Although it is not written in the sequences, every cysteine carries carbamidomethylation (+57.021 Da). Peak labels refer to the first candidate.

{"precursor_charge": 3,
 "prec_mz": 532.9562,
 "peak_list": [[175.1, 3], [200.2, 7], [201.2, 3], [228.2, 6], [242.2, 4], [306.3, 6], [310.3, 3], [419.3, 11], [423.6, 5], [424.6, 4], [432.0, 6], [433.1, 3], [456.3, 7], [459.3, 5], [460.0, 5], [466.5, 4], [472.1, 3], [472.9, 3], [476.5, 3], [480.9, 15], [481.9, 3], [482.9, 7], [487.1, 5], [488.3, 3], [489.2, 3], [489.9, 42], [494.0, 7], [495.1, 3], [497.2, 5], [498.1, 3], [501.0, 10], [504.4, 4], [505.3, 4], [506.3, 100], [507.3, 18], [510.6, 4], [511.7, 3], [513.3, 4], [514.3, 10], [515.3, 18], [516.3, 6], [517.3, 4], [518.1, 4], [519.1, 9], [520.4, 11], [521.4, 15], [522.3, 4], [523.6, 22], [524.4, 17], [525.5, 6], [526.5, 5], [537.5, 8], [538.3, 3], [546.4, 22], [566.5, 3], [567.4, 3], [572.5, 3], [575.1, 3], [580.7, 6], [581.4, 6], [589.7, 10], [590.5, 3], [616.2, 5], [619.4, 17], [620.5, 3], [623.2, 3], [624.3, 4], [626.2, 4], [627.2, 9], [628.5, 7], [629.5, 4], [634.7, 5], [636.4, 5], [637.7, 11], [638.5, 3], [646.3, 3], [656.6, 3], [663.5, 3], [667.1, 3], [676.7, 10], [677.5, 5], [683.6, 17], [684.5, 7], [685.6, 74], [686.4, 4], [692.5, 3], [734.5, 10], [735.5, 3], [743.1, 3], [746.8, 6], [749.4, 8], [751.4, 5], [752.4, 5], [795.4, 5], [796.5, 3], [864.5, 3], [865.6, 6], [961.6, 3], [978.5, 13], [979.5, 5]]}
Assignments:
175.1	y1+ +R
419.3	y3+ +LM
506.3	y4+ +S
619.4	y5+ +I
734.5	y6+ +D
685.6	y12++
228.2	b2+ +NL
636.4	b6+
749.4	b7+ +L
978.5	b9+ +ND
489.9	b9++
546.4	b10++ +I
589.7	b11++ +S
501.0	y9-H2O++
480.9	b9-H2O++
537.5	b10-H2O++
200.2	a2+
507.3	y4+ M+1
620.5	y5+ M+1
735.5	y6+ M+1
979.5	b9+ M+1
Peptide: NLTHLGLNDISLMR
Match probability: 99%
Close rivals: none in contention
Precursor mass error: +0.9 ppm; Cleavages seen: 8 of 13; From protein: Protein lap4 (CGI_10025025, K1QIL3); Location: 130-143; Protein's organism: Magallana gigas

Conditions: The sample derives from Magallana gigas. Sample details: material: gill mitochondria; extract: phosphoprotein-enriched mitochondrial proteins. The digestion used trypsin. Fragment tolerance: 0.5 m/z.